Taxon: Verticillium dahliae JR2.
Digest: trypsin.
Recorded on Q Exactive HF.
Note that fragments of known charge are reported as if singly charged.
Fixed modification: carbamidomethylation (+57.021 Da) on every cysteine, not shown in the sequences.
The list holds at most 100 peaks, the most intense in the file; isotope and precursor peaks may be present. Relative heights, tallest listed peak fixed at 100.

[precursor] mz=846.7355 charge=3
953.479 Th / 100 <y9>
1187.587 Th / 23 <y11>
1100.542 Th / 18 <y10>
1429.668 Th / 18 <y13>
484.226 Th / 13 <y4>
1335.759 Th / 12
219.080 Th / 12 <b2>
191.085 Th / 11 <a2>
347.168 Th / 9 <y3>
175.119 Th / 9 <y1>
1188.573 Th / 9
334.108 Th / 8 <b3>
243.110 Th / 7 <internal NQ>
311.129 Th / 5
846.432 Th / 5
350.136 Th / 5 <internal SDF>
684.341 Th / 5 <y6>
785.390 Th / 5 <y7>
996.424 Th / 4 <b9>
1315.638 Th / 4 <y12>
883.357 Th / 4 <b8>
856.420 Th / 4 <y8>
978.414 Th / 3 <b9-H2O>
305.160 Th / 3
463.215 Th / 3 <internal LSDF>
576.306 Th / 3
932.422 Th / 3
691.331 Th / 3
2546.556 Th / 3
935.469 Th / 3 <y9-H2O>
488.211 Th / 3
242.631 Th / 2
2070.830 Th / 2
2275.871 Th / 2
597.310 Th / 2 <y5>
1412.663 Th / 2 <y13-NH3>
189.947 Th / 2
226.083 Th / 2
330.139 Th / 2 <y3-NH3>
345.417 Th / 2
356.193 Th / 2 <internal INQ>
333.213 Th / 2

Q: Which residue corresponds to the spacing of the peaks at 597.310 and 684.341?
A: The gap amounts to 87.031; the matching residue is serine (S) at residue mass 87.032.

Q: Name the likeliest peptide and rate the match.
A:
- M[+15.9949]ADSLSDFLINQSFPATSIHGDR, probability 99%